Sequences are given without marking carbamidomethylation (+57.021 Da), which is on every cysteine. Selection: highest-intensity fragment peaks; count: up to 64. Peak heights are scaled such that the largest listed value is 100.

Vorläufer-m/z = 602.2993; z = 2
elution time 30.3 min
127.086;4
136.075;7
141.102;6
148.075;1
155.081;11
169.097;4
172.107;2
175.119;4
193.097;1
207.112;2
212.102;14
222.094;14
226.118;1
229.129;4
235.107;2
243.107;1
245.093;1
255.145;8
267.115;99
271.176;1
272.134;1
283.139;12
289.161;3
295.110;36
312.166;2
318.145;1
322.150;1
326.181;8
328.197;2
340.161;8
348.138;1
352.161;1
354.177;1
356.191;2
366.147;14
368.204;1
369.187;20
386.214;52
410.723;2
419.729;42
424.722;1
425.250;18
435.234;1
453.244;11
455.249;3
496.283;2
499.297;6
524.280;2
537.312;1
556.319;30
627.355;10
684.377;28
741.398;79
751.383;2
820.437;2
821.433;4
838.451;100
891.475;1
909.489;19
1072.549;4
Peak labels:
175.119 → y_1 +R
289.161 → y_3 +GG
386.214 → y_4 +P
499.297 → y_5 +L
556.319 → y_6 +G
627.355 → y_7 +A
684.377 → y_8 +G
741.398 → y_9 +G
838.451 → y_10 +P
419.729 → y_10++
909.489 → y_11 +A
455.249 → y_11++
1072.549 → y_12 +Y
295.110 → b_2 +MY
366.147 → b_3 +A
272.134 → y_3-NH3
368.204 → y_4-H2O
369.187 → y_4-NH3
348.138 → b_3-H2O
267.115 → a_2
127.086 → int. PG-CO
141.102 → int. AP-CO
155.081 → int. PG
169.097 → int. AP
207.112 → int. YA-CO
212.102 → int. PGG
226.118 → int. APG
235.107 → int. YA
243.107 → int. GGAG
283.139 → int. APGG
340.161 → int. PGGAG
453.244 → int. PGGAGL
136.075 → Imm-Y
Proposed peptide: MYAPGGAGLPGGR, high
Chemical formula: C52H82N16O15S | Observed mass: 1202.584 Da | Stretches of unproven order: none

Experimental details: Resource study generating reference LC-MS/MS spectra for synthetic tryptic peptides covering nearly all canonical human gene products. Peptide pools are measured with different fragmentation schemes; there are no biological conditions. The sample: run type: standard. Peptide fragmentation: HCD. No biological sample was used; the peptides were synthesised.